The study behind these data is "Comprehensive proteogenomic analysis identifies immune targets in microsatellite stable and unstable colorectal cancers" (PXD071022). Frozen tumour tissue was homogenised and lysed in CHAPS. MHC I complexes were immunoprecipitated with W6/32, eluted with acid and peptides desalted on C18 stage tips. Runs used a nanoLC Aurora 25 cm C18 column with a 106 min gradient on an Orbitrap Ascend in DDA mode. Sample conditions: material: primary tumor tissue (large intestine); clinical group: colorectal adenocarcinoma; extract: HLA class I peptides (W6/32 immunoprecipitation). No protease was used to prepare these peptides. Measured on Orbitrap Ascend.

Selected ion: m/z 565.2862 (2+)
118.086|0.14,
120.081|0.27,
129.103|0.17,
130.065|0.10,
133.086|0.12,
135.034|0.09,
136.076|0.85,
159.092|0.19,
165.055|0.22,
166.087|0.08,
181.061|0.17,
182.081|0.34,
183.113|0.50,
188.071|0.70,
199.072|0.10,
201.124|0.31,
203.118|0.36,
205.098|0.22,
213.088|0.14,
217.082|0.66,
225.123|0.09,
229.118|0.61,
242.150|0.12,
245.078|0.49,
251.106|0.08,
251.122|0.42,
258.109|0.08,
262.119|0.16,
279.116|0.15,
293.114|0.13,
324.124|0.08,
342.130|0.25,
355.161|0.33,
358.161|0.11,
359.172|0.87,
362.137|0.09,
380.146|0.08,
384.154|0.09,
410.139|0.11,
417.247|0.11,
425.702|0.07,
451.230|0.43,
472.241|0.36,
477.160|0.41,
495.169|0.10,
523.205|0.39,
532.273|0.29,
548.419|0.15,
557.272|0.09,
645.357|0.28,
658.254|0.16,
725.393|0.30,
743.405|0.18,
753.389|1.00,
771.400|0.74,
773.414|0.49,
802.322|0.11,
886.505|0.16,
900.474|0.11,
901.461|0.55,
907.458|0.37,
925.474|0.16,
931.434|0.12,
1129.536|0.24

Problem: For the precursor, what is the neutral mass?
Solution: M = (m/z − 1.00728) × 2 = 1128.558 Da.

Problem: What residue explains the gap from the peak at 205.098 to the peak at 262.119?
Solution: The residue matching the gap of 57.021 is glycine (G), residue mass 57.021.

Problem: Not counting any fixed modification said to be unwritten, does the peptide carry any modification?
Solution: No, none to report.

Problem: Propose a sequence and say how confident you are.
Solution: EVGDRTLPGW
Estimated probability: 99%

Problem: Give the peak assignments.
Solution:
205.098 → y1+
262.119 → y2+
359.172 → y3+
901.461 → y8+
451.230 → y8++
229.118 → b2+
557.272 → b5+
771.400 → b7+
925.474 → b9+
753.389 → b7-H2O+
907.458 → b9-H2O+
201.124 → a2+
743.405 → a7+
159.092 → immonium W
Likely interfering peptide: DELQIDERL [z=2] - b2+ 245.078, b3+ 358.161, y3+ 417.247, y4+ 532.273, y5+ 645.357, y6+ 773.414, y7+ 886.505